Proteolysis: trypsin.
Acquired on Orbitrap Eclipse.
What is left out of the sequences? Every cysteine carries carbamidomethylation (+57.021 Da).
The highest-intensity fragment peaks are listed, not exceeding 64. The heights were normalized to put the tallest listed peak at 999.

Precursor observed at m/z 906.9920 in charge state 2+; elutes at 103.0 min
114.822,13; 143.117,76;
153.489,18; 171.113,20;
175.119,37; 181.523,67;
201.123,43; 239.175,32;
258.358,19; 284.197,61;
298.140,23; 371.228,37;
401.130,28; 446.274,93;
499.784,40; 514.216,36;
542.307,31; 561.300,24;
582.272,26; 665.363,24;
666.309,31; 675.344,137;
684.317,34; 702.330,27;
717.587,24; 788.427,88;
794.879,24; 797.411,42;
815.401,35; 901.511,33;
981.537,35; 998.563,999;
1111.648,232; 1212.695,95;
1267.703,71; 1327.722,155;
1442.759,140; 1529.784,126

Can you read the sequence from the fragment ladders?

Precursor: m/z 906.9920; charge: 2+; neutral mass: 1811.969 Da.

y ladder as read from the C-terminus, with water plus a proton (19.018) as the base:
y1 175.119: +156.101 = R
y 446.274: +271.155 = a stretch of undetermined residues
y 561.300: +115.026 = D
y 675.344: +114.044 = N
y 788.427: +113.083 = L/I
y 901.511: +113.084 = L/I
y 998.563: +97.052 = P
y 1111.648: +113.085 = L/I
y 1212.695: +101.047 = T
y 1327.722: +115.027 = a gap consistent with D
y 1442.759: +115.037 = D
y 1529.784: +87.025 = S
From the final y ion to the full peptide (MH+): 283.19 = a stretch of undetermined residues

b ladder, read from the N-terminal end, beginning with a proton (1.007):
b2 171.113: +170.106 = maybe A + V, or G + L/I; order not shown
b3 284.197: +113.084 = L/I
b4 371.228: +87.031 = S
b 702.330: +331.102 = a stretch of undetermined residues

These steps get as far as [170.106 Da]LSD[115.027 Da]TLPLLND[271.155 Da]R, leaving the gaps open. L is written for L/I.

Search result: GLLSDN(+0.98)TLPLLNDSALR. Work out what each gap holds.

GL accounts for the 170.106 gap (calc. 170.106).
N(+0.98) accounts for the 115.027 gap (calc. 115.027).
SAL accounts for the 271.155 gap (calc. 271.153).
Its calculated mass is 1811.963 Da, and the precursor gives 1811.969.

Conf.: very high, 99%
Peak identities: [(143.117, "a2"), (171.113, "b2"), (175.119, "y1"), (201.123, "int. LS"), (284.197, "b3"), (371.228, "b4"), (446.274, "y4"), (499.784, "y9++"), (561.300, "y5"), (675.344, "y6"), (684.317, "b7-H2O"), (702.330, "b7"), (788.427, "y7"), (797.411, "b8-H2O"), (901.511, "y8"), (981.537, "y9-NH3"), (998.563, "y9"), (1111.648, "y10"), (1212.695, "y11"), (1327.722, "y12"), (1442.759, "y13"), (1529.784, "y14")]